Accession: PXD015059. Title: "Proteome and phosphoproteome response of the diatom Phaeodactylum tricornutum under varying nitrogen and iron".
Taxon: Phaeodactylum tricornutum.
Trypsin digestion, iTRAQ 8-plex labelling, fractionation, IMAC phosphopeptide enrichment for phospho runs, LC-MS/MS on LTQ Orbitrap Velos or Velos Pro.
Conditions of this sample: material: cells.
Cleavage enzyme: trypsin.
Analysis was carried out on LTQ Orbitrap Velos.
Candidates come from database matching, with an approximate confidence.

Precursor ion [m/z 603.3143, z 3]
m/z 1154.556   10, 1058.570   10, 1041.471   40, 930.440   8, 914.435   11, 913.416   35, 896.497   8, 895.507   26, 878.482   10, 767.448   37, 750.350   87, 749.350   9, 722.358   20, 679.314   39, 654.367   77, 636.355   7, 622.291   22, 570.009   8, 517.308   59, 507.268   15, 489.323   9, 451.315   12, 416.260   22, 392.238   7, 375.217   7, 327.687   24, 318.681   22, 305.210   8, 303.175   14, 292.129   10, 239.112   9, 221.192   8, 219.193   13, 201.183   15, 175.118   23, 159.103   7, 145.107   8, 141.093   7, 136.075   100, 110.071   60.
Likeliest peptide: [iTRAQ8plex]-SDDGAYQIHTLAGR (confident, 99%)
Modifications: an iTRAQ 8-plex tag on the N-terminus
Calculated mass: 1806.9167 Da
Mass error: +2.4 ppm
Share of listed intensity explained: 87%
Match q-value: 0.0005
Organism: Phaeodactylum tricornutum
Residues whose order the peaks leave open: A12-G13
Assigned peaks:
m/z 1154.556   10 [b8], 1058.570   10 [y9], 1041.471   40 [b7], 930.440   8 [none], 914.435   11 [none], 913.416   35 [b6], 896.497   8 [none], 895.507   26 [y8], 878.482   10 [y8-NH3], 767.448   37 [y7], 750.350   87 [b5], 749.350   9 [none], 722.358   20 [a5], 679.314   39 [b4], 654.367   77 [y6], 636.355   7 [y6-H2O], 622.291   22 [b3], 570.009   8 [none], 517.308   59 [y5], 507.268   15 [b2], 489.323   9 [none], 451.315   12 [none], 416.260   22 [y4], 392.238   7 [b1], 375.217   7 [y7-H2O++], 327.687   24 [y6++], 318.681   22 [y6-H2O++], 305.210   8 [cleaved tag], 303.175   14 [y3], 292.129   10 [int. YQ], 239.112   9 [int. HT], 221.192   8 [none], 219.193   13 [none], 201.183   15 [none], 175.118   23 [y1], 159.103   7 [none], 145.107   8 [none], 141.093   7 [none], 136.075   100 [Y immonium], 110.071   60 [H immonium].